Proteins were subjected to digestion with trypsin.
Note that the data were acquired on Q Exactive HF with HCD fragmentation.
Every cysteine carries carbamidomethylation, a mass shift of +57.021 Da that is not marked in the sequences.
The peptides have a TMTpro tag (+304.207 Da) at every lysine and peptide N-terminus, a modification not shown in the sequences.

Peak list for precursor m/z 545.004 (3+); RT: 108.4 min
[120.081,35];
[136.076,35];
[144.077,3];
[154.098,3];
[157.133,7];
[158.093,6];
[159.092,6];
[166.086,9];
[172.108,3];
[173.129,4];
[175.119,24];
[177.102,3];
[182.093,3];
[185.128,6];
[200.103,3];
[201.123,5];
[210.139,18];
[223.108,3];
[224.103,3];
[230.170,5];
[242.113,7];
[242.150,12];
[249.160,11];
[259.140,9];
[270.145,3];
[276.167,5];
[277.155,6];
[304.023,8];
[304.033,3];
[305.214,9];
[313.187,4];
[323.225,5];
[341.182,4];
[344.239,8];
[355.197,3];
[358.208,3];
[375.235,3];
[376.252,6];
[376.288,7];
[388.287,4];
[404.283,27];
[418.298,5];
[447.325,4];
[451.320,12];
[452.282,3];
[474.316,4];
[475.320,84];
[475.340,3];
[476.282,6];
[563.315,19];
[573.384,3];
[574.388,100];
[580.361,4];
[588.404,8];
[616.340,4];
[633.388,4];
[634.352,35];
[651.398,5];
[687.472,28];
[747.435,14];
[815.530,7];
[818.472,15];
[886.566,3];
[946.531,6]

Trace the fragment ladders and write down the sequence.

Precursor m/z 545.004, charge 3+, neutral mass 1631.990 Da.

Starting from water plus a proton (19.018), the y series reads from the C-terminus:
y1 175.119: +156.101 = R
y2 276.167: +101.048 = T
y3 375.235: +99.068 = V
y4 476.282: +101.047 = T
y5 563.315: +87.033 = S
y6 634.352: +71.037 = A
y7 747.435: +113.083 = L/I
y8 818.472: +71.037 = A
y9 946.531: +128.059 = Q
What is left from the last y ion to MH+: 686.47 = residues not identified by this step

The b ladder begins at 1.007 (a proton) and is read from the N-terminus:
b1 404.283: +403.276 = V with the terminal +304.21
b2 475.320: +71.037 = A
b3 574.388: +99.068 = V
b4 687.472: +113.084 = L/I
b5 815.530: +128.058 = Q
b6 886.566: +71.036 = A

Assigned peptide VAVLQALASTVTR, theoretical mass 1631.989 Da. Caveat: nothing in these steps tells L from I.

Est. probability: 0.99
Ions assigned:
157.133	int AL-CO
158.093	y1-NH3
172.108	int QA-CO
173.129	int TV-CO
175.119	y1
185.128	int AL
200.103	int QA
201.123	int TV
242.150	int LQ
259.140	y2-NH3
276.167	y2
305.214	tag ion
313.187	int LQA
358.208	y3-NH3
375.235	y3
376.288	a1
404.283	b1
447.325	a2
475.320	b2
476.282	y4
563.315	y5
574.388	b3
616.340	y6-H2O
634.352	y6
687.472	b4
747.435	y7
815.530	b5
818.472	y8
886.566	b6
946.531	y9